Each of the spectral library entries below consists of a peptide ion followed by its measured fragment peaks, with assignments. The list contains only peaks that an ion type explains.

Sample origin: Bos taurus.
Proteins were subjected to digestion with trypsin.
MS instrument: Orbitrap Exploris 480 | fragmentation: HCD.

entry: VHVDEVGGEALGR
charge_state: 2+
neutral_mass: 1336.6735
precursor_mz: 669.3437
mz_values: [110.07, 158.09, 175.12, 209.14, 232.14, 237.13, 336.20, 352.16, 416.26, 451.23, 481.20, 552.28, 580.27, 602.33, 619.81, 659.35, 679.34, 758.42, 869.45, 887.46, 1002.48, 1101.55]
intensity_values: [28, 3, 16, 29, 3, 97, 22, 4, 6, 6, 5, 3, 10, 4, 38, 29, 4, 19, 3, 24, 74, 100]
annotation: ["H immonium", "y(1)-NH3", "y(1)", "a(2)", "y(2)", "b(2)", "b(3)", "int(HVD)", "y(4)", "b(4)", "int(HVDE)", "a(5)", "b(5)", "y(6)", "y(12)^2", "y(7)", "b(6)", "y(8)", "y(9)-H2O", "y(9)", "y(10)", "y(11)"]
Certainty: 99%

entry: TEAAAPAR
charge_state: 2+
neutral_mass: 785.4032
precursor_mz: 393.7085
mz_values: [112.09, 158.09, 175.12, 203.10, 231.10, 326.18, 343.21, 414.24, 485.28, 556.32]
intensity_values: [18, 22, 100, 84, 48, 25, 24, 21, 48, 98]
annotation: ["R-NH3 immonium", "y(1)-NH3", "y(1)", "a(2)", "b(2)", "y(3)-NH3", "y(3)", "y(4)", "y(5)", "y(6)"]
Certainty: 99%

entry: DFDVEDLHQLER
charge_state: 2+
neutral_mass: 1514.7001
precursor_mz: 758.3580
mz_values: [110.07, 120.08, 175.12, 187.11, 215.10, 235.11, 263.10, 304.16, 344.14, 360.12, 378.13, 417.25, 455.74, 477.20, 511.26, 520.26, 545.30, 569.80, 627.31, 682.36, 795.45, 910.47, 1021.51, 1039.52, 1138.59, 1253.61]
intensity_values: [15, 20, 27, 17, 8, 100, 51, 11, 9, 7, 95, 15, 9, 9, 8, 11, 33, 15, 15, 60, 49, 61, 13, 96, 30, 43]
annotation: ["H immonium", "F immonium", "y(1)", "int(DV-CO)", "int(DV)", "a(2)", "b(2)", "y(2)", "int(DVE)", "b(3)-H2O", "b(3)", "y(3)", "y(7)^2", "b(4)", "y(8)-H2O^2", "y(8)^2", "y(4)", "y(9)^2", "y(10)^2", "y(5)", "y(6)", "y(7)", "y(8)-H2O", "y(8)", "y(9)", "y(10)"]
Certainty: 99%

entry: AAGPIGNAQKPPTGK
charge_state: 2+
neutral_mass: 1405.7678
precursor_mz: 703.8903
mz_values: [115.09, 129.10, 147.11, 268.17, 402.23, 499.29, 604.34, 627.38, 632.85, 826.48, 940.52, 997.54]
intensity_values: [10, 26, 10, 9, 10, 100, 16, 16, 25, 16, 11, 41]
annotation: ["a(2)", "y(1)-H2O", "y(1)", "int(GPI)", "y(4)", "y(5)", "y(12)^2", "y(6)", "y(13)^2", "y(8)", "y(9)", "y(10)"]
Certainty: 99%